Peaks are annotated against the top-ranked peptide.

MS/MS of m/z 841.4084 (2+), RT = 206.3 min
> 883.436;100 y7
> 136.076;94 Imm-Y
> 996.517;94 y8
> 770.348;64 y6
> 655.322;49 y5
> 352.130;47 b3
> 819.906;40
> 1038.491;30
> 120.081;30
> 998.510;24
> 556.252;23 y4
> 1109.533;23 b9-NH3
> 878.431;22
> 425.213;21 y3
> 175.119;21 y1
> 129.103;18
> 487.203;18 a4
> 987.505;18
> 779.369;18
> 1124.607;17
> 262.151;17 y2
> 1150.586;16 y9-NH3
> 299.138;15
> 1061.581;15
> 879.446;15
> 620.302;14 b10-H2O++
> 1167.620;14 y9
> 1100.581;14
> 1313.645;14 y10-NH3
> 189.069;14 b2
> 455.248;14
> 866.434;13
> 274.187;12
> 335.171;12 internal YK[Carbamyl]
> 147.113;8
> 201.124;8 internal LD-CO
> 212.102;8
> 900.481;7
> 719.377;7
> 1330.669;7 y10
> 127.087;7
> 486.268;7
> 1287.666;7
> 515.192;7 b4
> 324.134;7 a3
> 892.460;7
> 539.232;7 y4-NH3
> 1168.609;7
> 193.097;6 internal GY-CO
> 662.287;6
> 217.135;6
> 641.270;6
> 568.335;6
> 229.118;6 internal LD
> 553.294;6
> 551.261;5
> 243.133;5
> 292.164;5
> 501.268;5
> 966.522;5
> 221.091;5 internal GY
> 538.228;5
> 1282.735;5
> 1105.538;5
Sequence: MGYYK[Carbamyl]ILDVMYSR
ID confidence: high, 95%
PTMs: carbamylation on K5
Chemical formula: C76H116N18O21S2
Monoisotopic mass: 1680.8004 Da
Intensity explained: 61%
Cleavages seen: 11 of 12
Protein: DNA-dependent protein kinase catalytic subunit (PRKDC, P78527)
Taxon: Homo sapiens

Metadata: This one is from Homo sapiens. Sample conditions: strain: LoVo. Digested with trypsin. Ions fragmented via HCD.